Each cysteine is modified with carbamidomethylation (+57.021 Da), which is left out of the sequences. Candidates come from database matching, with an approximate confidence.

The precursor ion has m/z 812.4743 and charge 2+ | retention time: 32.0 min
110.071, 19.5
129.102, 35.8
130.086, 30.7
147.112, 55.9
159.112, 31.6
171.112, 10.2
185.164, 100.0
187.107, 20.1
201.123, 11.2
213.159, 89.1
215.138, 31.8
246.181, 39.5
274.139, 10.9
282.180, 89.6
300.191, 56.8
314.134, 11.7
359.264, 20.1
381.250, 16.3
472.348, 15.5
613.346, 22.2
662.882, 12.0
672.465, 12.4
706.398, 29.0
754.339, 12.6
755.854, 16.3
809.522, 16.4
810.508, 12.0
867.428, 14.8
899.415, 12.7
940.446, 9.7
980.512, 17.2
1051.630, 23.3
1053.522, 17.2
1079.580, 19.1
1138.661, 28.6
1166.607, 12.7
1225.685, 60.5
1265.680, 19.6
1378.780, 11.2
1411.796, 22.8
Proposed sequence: VLSVSSGGQHTVLLVK [99%]
Modified residues: none; Molecular formula: C72H126N20O22; Calculated mass: 1622.9356 Da; Precursor mass error: -0.9 ppm; Intensity explained: 83%; Species: Homo sapiens; Precursor neutral mass: 1622.934 Da
Ions assigned: 185.164 (a2), 282.180 (b3-H2O), 213.159 (b2), 1225.685 (y12), 300.191 (b3), 147.112 (y1), 246.181 (y2), 129.102 (y1-H2O), 159.112 (internal SV-CO), 130.086 (y1-NH3), 706.398 (y14(2+)), 1138.661 (y11), 1051.630 (y10), 1411.796 (y14), 613.346 (y12(2+)), 359.264 (y3), 187.107 (internal SV), 1265.680 (b13), 110.071 (immonium H), 1053.522 (b11), 809.522 (y7), 381.250 (b4-H2O), 472.348 (y4), 672.465 (y6), 662.882 (y13(2+)), 201.123 (internal LS), 274.139 (internal SVS)

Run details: The specimen is from Homo sapiens. Sample details: run type: fraction series; strain: HCCLM3; material: cells; health: hepatocellular carcinoma; method: Q Exactive, data-dependent LC-MS/MS. The method of fragmentation was HCD.